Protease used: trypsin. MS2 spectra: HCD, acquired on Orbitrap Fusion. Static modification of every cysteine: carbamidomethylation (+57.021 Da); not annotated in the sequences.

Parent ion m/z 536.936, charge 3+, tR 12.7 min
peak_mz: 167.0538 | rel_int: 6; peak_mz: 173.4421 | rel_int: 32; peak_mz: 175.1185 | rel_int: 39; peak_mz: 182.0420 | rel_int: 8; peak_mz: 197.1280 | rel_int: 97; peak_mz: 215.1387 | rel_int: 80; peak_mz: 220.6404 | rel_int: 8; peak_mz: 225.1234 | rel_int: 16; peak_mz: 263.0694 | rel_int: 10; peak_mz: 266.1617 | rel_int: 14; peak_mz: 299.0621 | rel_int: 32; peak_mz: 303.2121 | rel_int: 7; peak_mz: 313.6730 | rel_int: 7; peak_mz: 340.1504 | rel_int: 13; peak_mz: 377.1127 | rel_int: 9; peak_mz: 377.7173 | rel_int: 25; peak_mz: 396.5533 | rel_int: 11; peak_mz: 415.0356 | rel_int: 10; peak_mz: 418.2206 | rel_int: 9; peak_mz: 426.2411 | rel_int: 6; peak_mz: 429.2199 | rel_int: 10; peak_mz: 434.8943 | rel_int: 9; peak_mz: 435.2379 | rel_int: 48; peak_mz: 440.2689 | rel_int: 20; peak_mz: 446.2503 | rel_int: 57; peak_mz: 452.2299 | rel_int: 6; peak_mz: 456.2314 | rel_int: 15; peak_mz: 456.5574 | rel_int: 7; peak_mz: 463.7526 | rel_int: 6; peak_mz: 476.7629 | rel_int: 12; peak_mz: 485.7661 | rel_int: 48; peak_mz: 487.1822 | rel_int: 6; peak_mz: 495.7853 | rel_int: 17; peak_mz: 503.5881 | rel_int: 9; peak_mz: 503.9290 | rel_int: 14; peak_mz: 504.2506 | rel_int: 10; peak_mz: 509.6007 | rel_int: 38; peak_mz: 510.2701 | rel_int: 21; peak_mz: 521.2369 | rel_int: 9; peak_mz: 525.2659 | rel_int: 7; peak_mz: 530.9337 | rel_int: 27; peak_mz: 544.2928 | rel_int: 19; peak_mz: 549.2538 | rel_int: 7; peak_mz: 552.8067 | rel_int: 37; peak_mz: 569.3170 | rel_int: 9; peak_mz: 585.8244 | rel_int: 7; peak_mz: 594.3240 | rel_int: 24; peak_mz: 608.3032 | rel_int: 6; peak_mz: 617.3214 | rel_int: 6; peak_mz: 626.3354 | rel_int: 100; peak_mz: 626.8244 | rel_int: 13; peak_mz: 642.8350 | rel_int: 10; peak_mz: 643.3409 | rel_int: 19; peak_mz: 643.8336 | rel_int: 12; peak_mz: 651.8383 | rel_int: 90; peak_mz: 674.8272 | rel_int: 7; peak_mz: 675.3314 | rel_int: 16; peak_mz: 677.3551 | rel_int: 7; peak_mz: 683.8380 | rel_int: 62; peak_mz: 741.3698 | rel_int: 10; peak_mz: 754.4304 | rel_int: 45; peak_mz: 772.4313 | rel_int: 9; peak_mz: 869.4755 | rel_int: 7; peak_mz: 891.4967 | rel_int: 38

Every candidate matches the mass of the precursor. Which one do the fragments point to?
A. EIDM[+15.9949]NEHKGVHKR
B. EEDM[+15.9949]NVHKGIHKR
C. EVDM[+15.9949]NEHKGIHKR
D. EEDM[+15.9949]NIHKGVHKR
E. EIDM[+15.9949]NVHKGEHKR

E, which is EIDM[+15.9949]NVHKGEHKR. Tally of matched b and y ions: 7 for A, 4 for B, 4 for C, 4 for D and 14 for E.

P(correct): 99%
Annotated peaks: 175.12 = y1 | 215.14 = a2 | 220.64 = y3++ | 225.12 = b2-H2O | 263.07 = internal-DM[+15.9949] | 266.16 = internal-HK | 303.21 = y2 | 313.67 = y5++ | 340.15 = b3-H2O | 377.11 = internal-DM[+15.9949]N | 377.72 = y6++ | 440.27 = y3 | 446.25 = y7++ | 452.23 = internal-HKGE | 487.18 = b4-H2O | 495.79 = y8++ | 530.93 = parent-H2O+++ | 544.29 = y9-NH3++ | 552.81 = y9++ | 569.32 = y4 | 617.32 = y10-H2O++ | 626.34 = y5 | 651.84 = y11-CH4SO++ | 674.83 = y11-H2O++ | 675.33 = y11-NH3++ | 683.84 = y11++ | 754.43 = y6 | 891.50 = y7